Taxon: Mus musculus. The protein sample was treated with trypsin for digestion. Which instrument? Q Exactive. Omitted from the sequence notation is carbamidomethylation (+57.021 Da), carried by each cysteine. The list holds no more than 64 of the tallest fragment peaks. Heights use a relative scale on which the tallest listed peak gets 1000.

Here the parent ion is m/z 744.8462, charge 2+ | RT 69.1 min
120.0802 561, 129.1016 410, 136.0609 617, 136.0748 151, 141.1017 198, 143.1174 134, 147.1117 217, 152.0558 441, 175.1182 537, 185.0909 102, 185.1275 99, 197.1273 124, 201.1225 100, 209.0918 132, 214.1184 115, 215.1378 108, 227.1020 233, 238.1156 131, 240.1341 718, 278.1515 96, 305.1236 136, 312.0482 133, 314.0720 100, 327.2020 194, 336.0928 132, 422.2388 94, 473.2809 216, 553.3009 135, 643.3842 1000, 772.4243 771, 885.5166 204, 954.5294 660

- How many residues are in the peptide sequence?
  Its length is 13 residues.

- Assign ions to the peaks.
  a(2)	143.1174
y(1)	175.1182
int LA	185.1275
b(3)-H3PO4	240.1341
y(4)	473.2809
y(6)	643.3842
y(7)	772.4243
y(8)	885.5166
y(9)-H3PO4	954.5294

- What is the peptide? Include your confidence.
  VAS(+79.97)VS(+79.97)LEGLNLAR
How sure: near certain, 99%

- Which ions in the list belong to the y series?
  y1, y4, y6, y7 and y8.

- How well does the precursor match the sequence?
  The m/z should be 744.8466 in theory, so the error is -0.5 ppm.